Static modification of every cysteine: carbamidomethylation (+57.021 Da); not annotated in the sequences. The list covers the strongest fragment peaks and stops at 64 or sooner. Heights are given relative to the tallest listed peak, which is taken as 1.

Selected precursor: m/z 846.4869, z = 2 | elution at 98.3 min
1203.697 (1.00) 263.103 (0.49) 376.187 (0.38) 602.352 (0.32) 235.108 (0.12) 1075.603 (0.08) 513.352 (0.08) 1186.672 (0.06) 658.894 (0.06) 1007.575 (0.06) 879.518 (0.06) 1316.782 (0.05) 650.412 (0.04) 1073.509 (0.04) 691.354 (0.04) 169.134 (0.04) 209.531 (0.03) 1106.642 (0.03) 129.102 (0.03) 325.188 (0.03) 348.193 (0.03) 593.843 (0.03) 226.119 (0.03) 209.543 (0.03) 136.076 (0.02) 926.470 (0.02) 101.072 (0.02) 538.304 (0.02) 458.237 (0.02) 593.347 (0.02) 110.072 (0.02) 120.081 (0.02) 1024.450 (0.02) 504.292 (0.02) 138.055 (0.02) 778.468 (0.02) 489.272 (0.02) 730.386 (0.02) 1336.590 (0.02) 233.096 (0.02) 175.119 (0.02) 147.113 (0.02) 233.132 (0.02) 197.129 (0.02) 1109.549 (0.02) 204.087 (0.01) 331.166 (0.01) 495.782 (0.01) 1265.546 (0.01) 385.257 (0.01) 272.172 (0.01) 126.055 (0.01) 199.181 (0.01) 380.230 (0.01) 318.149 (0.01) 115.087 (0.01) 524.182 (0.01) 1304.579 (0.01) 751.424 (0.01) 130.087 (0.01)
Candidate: DFLIPVQTQHPIRK (0.99)
Molecular formula: C78H126N22O20 | Theoretical neutral mass: 1690.9519 Da | Precursor error: +4.4 ppm | Cleavages seen: 10 of 13 | Protein: Glucose-6-phosphate isomerase (GPI, P06744) | Protein's organism: Homo sapiens | Residues the ladder does not order: D1-F2, P11-R13
Fragment annotation: {"147.11": "y1", "513.35": "y4", "650.41": "y5", "778.47": "y6", "879.52": "y7", "1007.58": "y8", "504.29": "y8^2", "1106.64": "y9", "1203.70": "y10", "602.35": "y10^2", "1316.78": "y11", "658.89": "y11^2", "263.10": "b2", "376.19": "b3", "489.27": "b4", "129.10": "y1-H2O", "130.09": "y1-NH3", "495.78": "y8-NH3^2", "1186.67": "y10-NH3", "593.35": "y10-H2O^2", "593.84": "y10-NH3^2", "235.11": "a2", "348.19": "a3", "169.13": "int PV-CO", "197.13": "int PV", "325.19": "int PVQ", "691.35": "int PVQTQH", "101.07": "imm Q", "110.07": "imm H", "120.08": "imm F"}

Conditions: The biological source of the sample is Homo sapiens. Sample conditions: material: stimulated saliva; extract: LysC and trypsin digest; method: nano-LC C18 reversed phase, Q Exactive HF, top12 DDA HCD. Note that fragmentation was by HCD.